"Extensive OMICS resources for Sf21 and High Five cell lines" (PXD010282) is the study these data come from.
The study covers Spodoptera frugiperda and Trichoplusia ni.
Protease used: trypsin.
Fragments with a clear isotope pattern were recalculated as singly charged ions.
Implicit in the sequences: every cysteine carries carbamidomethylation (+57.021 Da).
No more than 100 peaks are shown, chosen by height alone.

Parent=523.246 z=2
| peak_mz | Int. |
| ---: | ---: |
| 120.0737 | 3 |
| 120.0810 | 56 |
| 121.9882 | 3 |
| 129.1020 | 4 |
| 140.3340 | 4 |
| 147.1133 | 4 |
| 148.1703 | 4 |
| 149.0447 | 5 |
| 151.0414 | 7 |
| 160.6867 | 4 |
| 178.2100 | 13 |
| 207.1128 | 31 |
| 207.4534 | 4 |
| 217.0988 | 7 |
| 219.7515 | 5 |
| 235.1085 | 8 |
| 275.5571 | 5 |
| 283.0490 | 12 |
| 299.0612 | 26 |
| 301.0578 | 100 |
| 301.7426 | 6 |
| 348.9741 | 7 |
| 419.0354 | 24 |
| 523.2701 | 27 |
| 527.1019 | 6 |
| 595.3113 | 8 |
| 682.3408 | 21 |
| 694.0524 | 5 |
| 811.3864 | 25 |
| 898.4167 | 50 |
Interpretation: FSESPYSTK [99%]
PTMs: none; Elemental formula: C47H68N10O17; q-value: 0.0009; Neutral mass: 1044.477 Da; Order taken from the database: P5-T8
Ion assignments:
F immonium: 120.0810
y8: 898.4167
a2: 207.1128
y7: 811.3864
y6: 682.3408
b2: 235.1085
y5: 595.3113
b2-H2O: 217.0988
y1-H2O: 129.1020
y1: 147.1133